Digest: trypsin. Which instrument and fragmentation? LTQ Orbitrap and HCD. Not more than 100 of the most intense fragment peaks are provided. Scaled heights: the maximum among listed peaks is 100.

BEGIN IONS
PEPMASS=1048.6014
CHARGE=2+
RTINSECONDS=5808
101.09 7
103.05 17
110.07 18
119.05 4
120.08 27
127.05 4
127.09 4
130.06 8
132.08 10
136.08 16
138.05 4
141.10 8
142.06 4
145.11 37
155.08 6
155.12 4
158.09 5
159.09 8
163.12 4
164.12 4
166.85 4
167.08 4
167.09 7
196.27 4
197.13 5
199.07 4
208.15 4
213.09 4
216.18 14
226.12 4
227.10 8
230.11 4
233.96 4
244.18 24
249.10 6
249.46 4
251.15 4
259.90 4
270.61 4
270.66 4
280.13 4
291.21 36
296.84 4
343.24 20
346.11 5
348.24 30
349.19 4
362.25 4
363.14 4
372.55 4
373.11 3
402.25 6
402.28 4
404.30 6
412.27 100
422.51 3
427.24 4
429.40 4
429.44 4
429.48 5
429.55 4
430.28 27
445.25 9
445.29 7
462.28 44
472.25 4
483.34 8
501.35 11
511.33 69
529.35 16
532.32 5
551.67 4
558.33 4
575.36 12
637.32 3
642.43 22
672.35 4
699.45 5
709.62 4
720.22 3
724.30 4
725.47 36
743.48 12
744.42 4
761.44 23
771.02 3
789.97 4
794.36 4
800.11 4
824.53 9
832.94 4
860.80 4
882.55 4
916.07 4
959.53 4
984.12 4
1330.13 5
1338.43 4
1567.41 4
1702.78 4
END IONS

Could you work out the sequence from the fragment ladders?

Precursor m/z 1048.6014 at 2+ works out to 2095.188 Da neutral mass.

y ladder as read from the C-terminus, with water plus a proton (19.018) as the base:
y1 291.21: +272.19 = K(+144.10)
y2 348.24: +57.03 = G
y3 462.28: +114.04 = N
y4 575.36: +113.08 = L/I
y5 761.44: +186.08 = W
Gap between the last y ion and the whole peptide (MH+): 1334.76 = a gap of unknown composition

b ladder, starting at 1.007 for a proton, read from the N-terminus:
b1 244.18: +243.17 = V with the terminal +144.10
b2 343.24: +99.06 = V
b3 430.28: +87.04 = S
b4 529.35: +99.07 = V
b5 642.43: +113.08 = L/I
b6 743.48: +101.05 = T

From b 743.48, y 761.44 and the neutral mass: 592.28 = a gap of unknown composition

These singly charged ions give only part of the sequence: [iTRAQ4plex]-VVSVLT[592.28 Da]WLNGK[iTRAQ4plex]. I and L are not distinguished.

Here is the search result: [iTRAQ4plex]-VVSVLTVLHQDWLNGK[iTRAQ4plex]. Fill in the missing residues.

592.28 = VLHQD (calculated 592.297)
Whole peptide: calculated 2095.203 Da, measured 2095.188.

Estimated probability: 0.99
Peak identities:
y1: 291.21
y2: 348.24
y3: 462.28
y4: 575.36
y5: 761.44
b1: 244.18
b2: 343.24
b3: 430.28
b4: 529.35
b5: 642.43
b6: 743.48
y3-NH3: 445.25
y4-NH3: 558.33
b3-H2O: 412.27
b4-H2O: 511.33
b6-H2O: 725.47
b7-H2O: 824.53
a1: 216.18
a3: 402.28
a4: 501.35
internal-LH: 251.15
Imm-H: 110.07
Imm-W: 159.09
whole tag: 145.11